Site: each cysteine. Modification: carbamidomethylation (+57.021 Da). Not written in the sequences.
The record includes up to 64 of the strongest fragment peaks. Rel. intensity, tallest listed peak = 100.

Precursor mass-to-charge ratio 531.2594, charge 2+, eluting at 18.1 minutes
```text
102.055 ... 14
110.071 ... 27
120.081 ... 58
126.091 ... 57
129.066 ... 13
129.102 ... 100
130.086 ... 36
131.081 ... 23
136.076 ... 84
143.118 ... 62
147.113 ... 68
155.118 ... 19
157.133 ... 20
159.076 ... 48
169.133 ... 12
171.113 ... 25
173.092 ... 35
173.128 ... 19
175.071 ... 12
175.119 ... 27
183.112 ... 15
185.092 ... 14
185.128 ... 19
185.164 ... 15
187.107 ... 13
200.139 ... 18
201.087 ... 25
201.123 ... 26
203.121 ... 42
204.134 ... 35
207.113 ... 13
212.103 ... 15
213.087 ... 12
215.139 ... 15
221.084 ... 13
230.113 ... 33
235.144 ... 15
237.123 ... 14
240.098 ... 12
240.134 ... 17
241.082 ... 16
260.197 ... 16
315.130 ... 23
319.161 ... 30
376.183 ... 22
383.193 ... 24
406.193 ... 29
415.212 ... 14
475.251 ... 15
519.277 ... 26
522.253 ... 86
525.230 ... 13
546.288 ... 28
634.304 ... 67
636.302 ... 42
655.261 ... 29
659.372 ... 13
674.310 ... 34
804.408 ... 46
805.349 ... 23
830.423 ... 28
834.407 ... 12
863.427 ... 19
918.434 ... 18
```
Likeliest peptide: QEGIDLSGDK
Chance of being right: 0.99
Formula: C43H72N12O19
Theoretical neutral mass: 1060.5037 Da
Bond coverage: 7 of 9
Peak assignments:
* 129.102 = y1-H2O
* 522.253 = parent-H2O++
* 147.113 = y1
* 634.304 = y6
* 804.408 = y8
* 130.086 = y1-NH3
* 230.113 = a2
* 319.161 = y3
* 406.193 = y4
* 519.277 = y5
* 315.130 = b3
* 241.082 = b2-NH3
* 102.055 = immonium E
* 525.230 = b5-H2O
* 240.098 = b2-H2O

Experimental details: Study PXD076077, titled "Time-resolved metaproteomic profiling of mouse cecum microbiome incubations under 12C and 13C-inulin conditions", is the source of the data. The digestion used trypsin. Setup: Orbitrap Fusion, HCD.